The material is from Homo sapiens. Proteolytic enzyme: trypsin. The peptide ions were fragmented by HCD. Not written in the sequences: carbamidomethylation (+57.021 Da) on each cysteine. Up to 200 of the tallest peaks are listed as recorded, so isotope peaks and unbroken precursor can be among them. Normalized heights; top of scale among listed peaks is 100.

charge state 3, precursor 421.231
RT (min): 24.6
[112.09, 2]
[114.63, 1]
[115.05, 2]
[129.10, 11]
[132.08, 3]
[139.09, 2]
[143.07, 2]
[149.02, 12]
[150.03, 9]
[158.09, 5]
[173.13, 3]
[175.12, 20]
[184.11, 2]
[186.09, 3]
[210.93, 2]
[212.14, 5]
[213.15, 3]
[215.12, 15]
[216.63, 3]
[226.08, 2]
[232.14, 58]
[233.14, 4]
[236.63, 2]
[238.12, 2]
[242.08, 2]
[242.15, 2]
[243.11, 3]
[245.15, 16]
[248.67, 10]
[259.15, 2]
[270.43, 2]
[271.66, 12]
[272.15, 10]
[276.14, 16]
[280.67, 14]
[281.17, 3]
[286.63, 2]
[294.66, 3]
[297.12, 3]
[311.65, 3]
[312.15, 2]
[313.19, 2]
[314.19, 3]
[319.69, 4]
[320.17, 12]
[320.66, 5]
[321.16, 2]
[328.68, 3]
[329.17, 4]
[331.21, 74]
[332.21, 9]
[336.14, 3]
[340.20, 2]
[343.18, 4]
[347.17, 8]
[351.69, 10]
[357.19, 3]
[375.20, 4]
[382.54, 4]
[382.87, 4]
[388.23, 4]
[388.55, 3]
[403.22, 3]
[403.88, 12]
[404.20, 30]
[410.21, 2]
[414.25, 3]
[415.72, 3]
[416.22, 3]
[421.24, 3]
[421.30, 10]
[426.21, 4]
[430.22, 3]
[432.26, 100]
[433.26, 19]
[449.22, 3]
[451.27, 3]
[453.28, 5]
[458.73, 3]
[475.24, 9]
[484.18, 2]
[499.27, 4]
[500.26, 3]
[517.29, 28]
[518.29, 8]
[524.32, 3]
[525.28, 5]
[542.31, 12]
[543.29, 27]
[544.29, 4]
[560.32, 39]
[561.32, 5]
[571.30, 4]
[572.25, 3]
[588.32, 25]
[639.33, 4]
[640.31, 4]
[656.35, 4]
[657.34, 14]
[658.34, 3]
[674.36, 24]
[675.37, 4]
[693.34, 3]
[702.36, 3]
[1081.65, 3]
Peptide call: M(ox)KQLANQTVGR, 99%
Elemental formula: C51H92N18O17S
Theoretical neutral mass: 1260.6609 Da
Bonds covered: 9 of 10
Taxon: Homo sapiens
Precursor neutral mass: 1260.671 Da
Residues whose order the peaks leave open: M1-K2
Assigned peaks:
Imm-R-NH3: 112.09
y1-NH3: 158.09
y1: 175.12
internal-AN: 186.09
b2-CH4SO: 212.14
y2-NH3: 215.12
y4^2: 216.63
y2: 232.14
y2+i: 233.14
internal-QL: 242.15
internal-NQ: 243.11
b4^2: 259.15
y5-H2O^2: 271.66
y5-NH3^2: 272.15
b2: 276.14
y5^2: 280.67
y5^2+i: 281.17
b5^2: 294.66
internal-QLA: 313.19
y3-NH3: 314.19
y6-H2O^2: 328.68
y6-NH3^2: 329.17
y3: 331.21
y3+i: 332.21
b3-CH4SO: 340.20
b6-NH3^2: 343.18
b6^2: 351.69
b3: 404.20
y4-H2O: 414.25
b7^2: 415.72
b7^2+i: 416.22
y4: 432.26
y4+i: 433.26
b4-CH4SO: 453.28
b4-H2O: 499.27
b4-NH3: 500.26
b4: 517.29
b4+i: 518.29
b5-CH4SO: 524.32
y5-H2O: 542.31
y5-NH3: 543.29
y5-NH3+i: 544.29
y5: 560.32
y5+i: 561.32
b5-NH3: 571.30
b5: 588.32
y6-H2O: 656.35
y6-NH3: 657.34
y6-NH3+i: 658.34
y6: 674.36
y6+i: 675.37
b6: 702.36